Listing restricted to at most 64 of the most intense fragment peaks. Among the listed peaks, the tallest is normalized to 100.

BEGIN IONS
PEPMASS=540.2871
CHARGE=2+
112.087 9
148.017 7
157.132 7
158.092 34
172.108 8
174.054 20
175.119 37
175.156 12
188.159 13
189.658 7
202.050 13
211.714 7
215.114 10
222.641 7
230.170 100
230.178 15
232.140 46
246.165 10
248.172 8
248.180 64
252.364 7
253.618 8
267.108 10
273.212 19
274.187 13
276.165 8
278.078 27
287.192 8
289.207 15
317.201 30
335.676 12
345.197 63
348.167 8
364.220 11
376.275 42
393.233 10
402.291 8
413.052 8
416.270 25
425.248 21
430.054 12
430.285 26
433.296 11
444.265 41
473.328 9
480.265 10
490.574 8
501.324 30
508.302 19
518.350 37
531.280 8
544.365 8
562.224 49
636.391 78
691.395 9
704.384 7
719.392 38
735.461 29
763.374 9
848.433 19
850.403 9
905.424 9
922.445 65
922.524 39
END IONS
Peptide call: [TMT6plex]-SLAW[Dioxidation]EGR - highly likely, 90%
Elemental formula: C44[13C]4H75N12[15N]O15
Theoretical neutral mass: 1078.5610 Da
Precursor mass error: -1.3 ppm
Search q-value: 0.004
Protein's organism: Mus musculus
Observed mass: 1078.560 Da
Residues whose order the peaks leave open: none
Fragment ions: 112.09 = imm R-NH3; 158.09 = y1-NH3+; 175.12 = y1+; 215.11 = y2-NH3+; 230.17 = tag ion; 232.14 = y2+; 289.21 = a1+; 317.20 = b1+; 402.29 = a2+; 430.29 = b2+; 473.33 = a3+; 501.32 = b3+; 531.28 = parent-H2O++; 562.22 = y4-NH3+; 691.40 = a4+; 719.39 = b4+; 763.37 = y6+; 848.43 = b5+

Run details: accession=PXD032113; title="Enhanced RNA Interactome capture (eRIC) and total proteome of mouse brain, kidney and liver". In terms of species, the sample is from Mus musculus. Sample details: strain: C57BL/6J; genotype: wild type. The peptides come from proteins digested with trypsin. The instrument in this experiment was Orbitrap Fusion Lumos.